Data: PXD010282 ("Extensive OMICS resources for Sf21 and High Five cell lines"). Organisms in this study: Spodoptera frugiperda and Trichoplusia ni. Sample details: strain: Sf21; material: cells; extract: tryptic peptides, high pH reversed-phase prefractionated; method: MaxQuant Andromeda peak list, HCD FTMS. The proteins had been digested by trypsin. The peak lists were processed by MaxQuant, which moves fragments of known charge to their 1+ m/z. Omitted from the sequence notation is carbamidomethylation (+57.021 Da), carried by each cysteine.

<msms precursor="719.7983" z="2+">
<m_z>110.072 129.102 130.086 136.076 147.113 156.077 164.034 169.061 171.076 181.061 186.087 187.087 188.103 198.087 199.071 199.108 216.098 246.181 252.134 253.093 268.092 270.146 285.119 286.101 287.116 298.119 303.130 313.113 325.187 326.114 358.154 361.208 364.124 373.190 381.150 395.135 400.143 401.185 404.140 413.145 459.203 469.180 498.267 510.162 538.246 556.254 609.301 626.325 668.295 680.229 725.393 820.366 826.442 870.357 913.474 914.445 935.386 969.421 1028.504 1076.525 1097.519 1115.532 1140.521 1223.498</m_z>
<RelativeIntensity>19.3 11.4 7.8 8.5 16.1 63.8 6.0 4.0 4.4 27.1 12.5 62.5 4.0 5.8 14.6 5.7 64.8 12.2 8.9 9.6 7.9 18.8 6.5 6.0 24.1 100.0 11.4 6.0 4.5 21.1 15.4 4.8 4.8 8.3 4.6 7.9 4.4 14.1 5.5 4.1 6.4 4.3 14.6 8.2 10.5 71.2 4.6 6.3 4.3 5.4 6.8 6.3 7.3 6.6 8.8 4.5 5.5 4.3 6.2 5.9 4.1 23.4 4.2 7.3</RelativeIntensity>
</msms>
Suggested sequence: SQSSNDTYPTAMH
ID confidence: 0.99
PTMs: none
Elemental formula: C58H87N17O24S
Mass error: -0.7 ppm
Bonds covered: 9 of 12
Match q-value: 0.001
Peptide ends: one end was not made by the enzyme
Peak labels:
- 156.077: y1
- 287.116: y2
- 358.154: y3
- 459.203: y4
- 556.254: y5
- 820.366: y7
- 935.386: y8
- 1223.498: y11
- 216.098: b2
- 303.130: b3
- 538.246: y5-H2O
- 198.087: b2-H2O
- 199.071: b2-NH3
- 285.119: b3-H2O
- 286.101: b3-NH3
- 188.103: a2
- 252.134: internal-PTA-H2O
- 270.146: internal-PTA
- 401.185: internal-PTAM
- 404.140: internal-SSND
- 110.072: H immonium
- 136.076: Y immonium